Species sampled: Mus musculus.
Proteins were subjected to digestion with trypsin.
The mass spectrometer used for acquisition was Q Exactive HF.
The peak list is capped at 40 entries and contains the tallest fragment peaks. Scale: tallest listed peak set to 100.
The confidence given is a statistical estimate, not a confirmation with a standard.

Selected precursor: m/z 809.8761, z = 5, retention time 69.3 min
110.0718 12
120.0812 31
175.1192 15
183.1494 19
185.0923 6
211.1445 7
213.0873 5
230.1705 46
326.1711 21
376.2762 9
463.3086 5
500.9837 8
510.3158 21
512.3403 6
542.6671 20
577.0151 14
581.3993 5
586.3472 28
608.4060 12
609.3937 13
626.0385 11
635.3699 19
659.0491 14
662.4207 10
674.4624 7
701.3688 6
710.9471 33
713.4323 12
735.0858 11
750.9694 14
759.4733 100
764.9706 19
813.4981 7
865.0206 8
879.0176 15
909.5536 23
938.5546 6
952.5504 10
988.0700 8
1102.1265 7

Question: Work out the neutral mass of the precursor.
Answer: Using (m/z − 1.00728) × 5, the mass is 4044.344 Da.

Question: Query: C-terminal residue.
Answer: R, arginine.

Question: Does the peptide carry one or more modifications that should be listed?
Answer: Yes. Reportable: a TMT 6/10/11-plex tag on the N-terminus, a TMT 6/10/11-plex tag on K2, a TMT 6/10/11-plex tag on K5 and a TMT 6/10/11-plex tag on K21.

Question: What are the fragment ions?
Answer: 175.1192 = y1 | 713.4323 = y6 | 909.5536 = y8 | 662.4207 = y10^2+ | 710.9471 = y11^2+ | 759.4733 = y12^2+ | 674.4624 = b2 | 608.4060 = b5^2+ | 764.9706 = b8^2+ | 510.3158 = b8^3+ | 813.4981 = b9^2+ | 542.6671 = b9^3+ | 879.0176 = b10^2+ | 586.3472 = b10^3+ | 952.5504 = b11^2+ | 635.3699 = b11^3+ | 988.0700 = b12^2+ | 659.0491 = b12^3+ | 1102.1265 = b14^2+ | 735.0858 = b14^3+ | 865.0206 = y14-NH3^2+ | 183.1494 = int PI-CO | 185.0923 = int PS | 211.1445 = int PI | 213.0873 = int DP | 326.1711 = int LDP | 512.3403 = int PGK(tmt) | 609.3937 = int PPGK(tmt) | 120.0812 = imm. F | 230.1705 = tag ion

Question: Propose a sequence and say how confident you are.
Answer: (tmt)-SK(tmt)PSK(tmt)PSEPMFALDPIDPPGK(tmt)PVPLNITR
Match confidence: 0.99

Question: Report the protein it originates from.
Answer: Titin (Ttn, A2ASS6), residues 23131 to 23159.

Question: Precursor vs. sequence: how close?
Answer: Since the calculated m/z is 809.8724, the error works out to +4.5 ppm.

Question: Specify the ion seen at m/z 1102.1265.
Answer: The peak at m/z 1102.1265 comes from b14^2+, that is, the first 14 residues (SKPSKPSEPMFALD), charge 2+.

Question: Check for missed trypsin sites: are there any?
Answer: None present.